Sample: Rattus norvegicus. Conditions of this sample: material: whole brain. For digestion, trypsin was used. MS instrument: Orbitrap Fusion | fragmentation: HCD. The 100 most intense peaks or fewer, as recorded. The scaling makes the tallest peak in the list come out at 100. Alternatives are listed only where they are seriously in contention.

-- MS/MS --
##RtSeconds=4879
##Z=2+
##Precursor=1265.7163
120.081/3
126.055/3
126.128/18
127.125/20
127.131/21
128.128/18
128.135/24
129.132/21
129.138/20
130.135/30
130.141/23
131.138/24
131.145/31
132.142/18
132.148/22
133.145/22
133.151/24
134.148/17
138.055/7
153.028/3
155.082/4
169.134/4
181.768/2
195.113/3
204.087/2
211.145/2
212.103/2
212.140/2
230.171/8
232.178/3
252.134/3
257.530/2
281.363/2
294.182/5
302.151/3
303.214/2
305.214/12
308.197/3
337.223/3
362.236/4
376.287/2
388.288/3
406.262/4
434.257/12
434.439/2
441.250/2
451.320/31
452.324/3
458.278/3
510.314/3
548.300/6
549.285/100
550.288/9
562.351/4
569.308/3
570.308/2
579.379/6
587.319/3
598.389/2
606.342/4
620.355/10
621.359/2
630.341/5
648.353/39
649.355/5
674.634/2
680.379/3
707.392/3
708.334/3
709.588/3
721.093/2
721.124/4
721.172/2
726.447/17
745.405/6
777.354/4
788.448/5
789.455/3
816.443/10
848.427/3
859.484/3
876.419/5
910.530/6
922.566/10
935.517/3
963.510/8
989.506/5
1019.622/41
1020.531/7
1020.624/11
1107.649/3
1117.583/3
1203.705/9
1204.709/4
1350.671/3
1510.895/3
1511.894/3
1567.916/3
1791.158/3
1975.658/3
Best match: [+304.2071]-EDVPAFGPPLPSPPVFQK[+304.2071] (very strong, 99%)
PTMs: a TMTpro tag on the N-terminus and a TMTpro tag on K18
Molecular formula: C108[13C]14H186N22[15N]4O31
Calculated monoisotopic mass: 2529.4128 Da
Error: +2.1 ppm
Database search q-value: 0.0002
Interpreted peaks: 120.081 is imm. F, 126.128 is reporter ion, 127.125 is reporter ion, 127.131 is reporter ion, 128.128 is reporter ion, 128.135 is reporter ion, 129.132 is reporter ion, 129.138 is reporter ion, 130.135 is reporter ion, 130.141 is reporter ion, 131.138 is reporter ion, 131.145 is reporter ion, 132.142 is reporter ion, 132.148 is reporter ion, 133.145 is reporter ion, 133.151 is reporter ion, 134.148 is reporter ion, 155.082 is int GP, 195.113 is int PP, 211.145 is int PL, 252.134 is int GPP, 294.182 is int PPV, 302.151 is int FGP, 305.214 is intact tag, 308.197 is int PPL, 406.262 is a_1, 434.257 is b_1, 441.250 is int PPVF, 451.320 is y_1, 452.324 is y_1 M+1, 549.285 is b_2, 550.288 is b_2 M+1, 562.351 is y_2-NH3, 569.308 is int PPVFQ, 570.308 is int PPVFQ M+1, 579.379 is y_2, 620.355 is a_3, 621.359 is a_3 M+1, 630.341 is b_3-H2O, 648.353 is b_3, 649.355 is b_3 M+1, 726.447 is y_3, 745.405 is b_4, 788.448 is a_5, 789.455 is a_5 M+1, 816.443 is b_5, 922.566 is y_5, 935.517 is a_6, 963.510 is b_6, 1019.622 is y_6, 1020.531 is b_7, 1020.624 is y_6 M+1, 1117.583 is b_8, 1203.705 is y_8, 1204.709 is y_8 M+1, 1510.895 is y_11, 1511.894 is y_11 M+1, 1567.916 is y_12